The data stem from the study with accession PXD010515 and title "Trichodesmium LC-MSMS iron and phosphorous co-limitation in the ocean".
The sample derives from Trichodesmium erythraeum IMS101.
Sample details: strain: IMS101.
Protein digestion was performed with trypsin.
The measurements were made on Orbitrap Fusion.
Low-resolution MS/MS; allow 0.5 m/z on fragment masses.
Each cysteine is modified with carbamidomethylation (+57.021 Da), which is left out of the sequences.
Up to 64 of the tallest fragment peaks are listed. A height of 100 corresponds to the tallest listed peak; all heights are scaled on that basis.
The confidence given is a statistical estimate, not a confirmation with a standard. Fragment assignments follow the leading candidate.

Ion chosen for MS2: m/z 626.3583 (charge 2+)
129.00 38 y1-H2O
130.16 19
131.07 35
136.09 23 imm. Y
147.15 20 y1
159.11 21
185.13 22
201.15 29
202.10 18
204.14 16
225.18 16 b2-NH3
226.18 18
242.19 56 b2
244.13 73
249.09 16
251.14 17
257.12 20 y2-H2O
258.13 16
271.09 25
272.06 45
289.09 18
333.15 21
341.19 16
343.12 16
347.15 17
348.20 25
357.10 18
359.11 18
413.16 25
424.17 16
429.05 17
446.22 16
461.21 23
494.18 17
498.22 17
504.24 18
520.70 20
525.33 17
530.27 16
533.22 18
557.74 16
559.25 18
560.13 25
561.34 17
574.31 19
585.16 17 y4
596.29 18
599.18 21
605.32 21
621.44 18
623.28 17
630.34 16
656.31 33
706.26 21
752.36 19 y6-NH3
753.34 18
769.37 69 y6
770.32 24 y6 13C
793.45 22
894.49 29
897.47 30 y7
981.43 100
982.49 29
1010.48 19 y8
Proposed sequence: IQIKPSYFQK
Conf.: confident, 99%
Chemical formula: C60H94N14O15
Theoretical neutral mass: 1250.7023 Da
Mass error: -0.2 ppm
Explained intensity: 23%
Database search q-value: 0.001
Source protein: KAP NTPase domain-containing protein (Tery_3770, Q10Y56)
Residues: 130-139
Measured neutral mass: 1250.702 Da
Order not fixed by the main ion series: I1-Q2, P5-S6, Y7-Q9